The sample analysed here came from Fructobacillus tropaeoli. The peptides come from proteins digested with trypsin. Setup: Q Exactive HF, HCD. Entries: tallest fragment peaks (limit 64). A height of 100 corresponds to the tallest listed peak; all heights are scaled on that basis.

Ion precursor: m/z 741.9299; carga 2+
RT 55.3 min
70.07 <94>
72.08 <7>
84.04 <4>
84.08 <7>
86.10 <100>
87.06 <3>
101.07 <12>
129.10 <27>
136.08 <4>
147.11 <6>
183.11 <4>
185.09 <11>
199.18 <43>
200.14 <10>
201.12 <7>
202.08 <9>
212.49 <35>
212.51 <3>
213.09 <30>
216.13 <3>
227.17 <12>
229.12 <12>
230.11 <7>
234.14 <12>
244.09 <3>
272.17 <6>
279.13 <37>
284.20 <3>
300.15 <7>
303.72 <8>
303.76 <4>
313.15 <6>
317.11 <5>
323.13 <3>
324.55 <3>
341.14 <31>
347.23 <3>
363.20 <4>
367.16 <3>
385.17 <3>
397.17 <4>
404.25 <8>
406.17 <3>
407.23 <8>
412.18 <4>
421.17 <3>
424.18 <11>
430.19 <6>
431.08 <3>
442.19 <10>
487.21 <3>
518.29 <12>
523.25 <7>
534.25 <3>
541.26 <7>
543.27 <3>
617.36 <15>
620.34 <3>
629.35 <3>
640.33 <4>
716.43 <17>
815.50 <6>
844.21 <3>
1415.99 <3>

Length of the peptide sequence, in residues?
It contains 14 residues.

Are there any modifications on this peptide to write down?
No modification to report.

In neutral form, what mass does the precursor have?
From (m/z − 1.00728) × 2 we get 1481.845 Da.

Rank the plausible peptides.
LLPDQTVVVNGLSK [0.99]

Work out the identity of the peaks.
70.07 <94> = immonium P
72.08 <7> = immonium V
84.04 <4> = immonium Q-NH3
84.08 <7> = immonium K-NH3
86.10 <100> = immonium L/I
87.06 <3> = immonium N
101.07 <12> = immonium Q
129.10 <27> = y1-H2O
136.08 <4> = unknown
147.11 <6> = y1
183.11 <4> = internal-TV-H2O
185.09 <11> = internal-PD-CO
199.18 <43> = a2
200.14 <10> = unknown
201.12 <7> = internal-TV
202.08 <9> = unknown
212.49 <35> = unknown
212.51 <3> = unknown
213.09 <30> = internal-PD
216.13 <3> = y2-H2O
227.17 <12> = b2
229.12 <12> = unknown
230.11 <7> = internal-QT
234.14 <12> = y2
244.09 <3> = internal-DQ
272.17 <6> = unknown
279.13 <37> = unknown
284.20 <3> = unknown
300.15 <7> = unknown
303.72 <8> = unknown
303.76 <4> = unknown
313.15 <6> = unknown
317.11 <5> = unknown
323.13 <3> = unknown
324.55 <3> = unknown
341.14 <31> = internal-PDQ
347.23 <3> = y3
363.20 <4> = unknown
367.16 <3> = unknown
385.17 <3> = unknown
397.17 <4> = unknown
404.25 <8> = y4
406.17 <3> = unknown
407.23 <8> = unknown
412.18 <4> = unknown
421.17 <3> = unknown
424.18 <11> = unknown
430.19 <6> = unknown
431.08 <3> = unknown
442.19 <10> = internal-PDQT
487.21 <3> = unknown
518.29 <12> = y5
523.25 <7> = unknown
534.25 <3> = unknown
541.26 <7> = internal-PDQTV
543.27 <3> = unknown
617.36 <15> = y6
620.34 <3> = unknown
629.35 <3> = unknown
640.33 <4> = internal-PDQTVV
716.43 <17> = y7
815.50 <6> = y8
844.21 <3> = unknown
1415.99 <3> = unknown

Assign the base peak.
Peak m/z 86.10 -> immonium L/I: the immonium ion of leucine or isoleucine.

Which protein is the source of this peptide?
Aminotransferase (R53137_KAKDMLNK_00132, A0ABN9YIY2), residues 221 to 234 (shared; other genes: 1).

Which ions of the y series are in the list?
y1, y2, y3, y4, y5, y6, y7 and y8.

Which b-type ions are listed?
b2.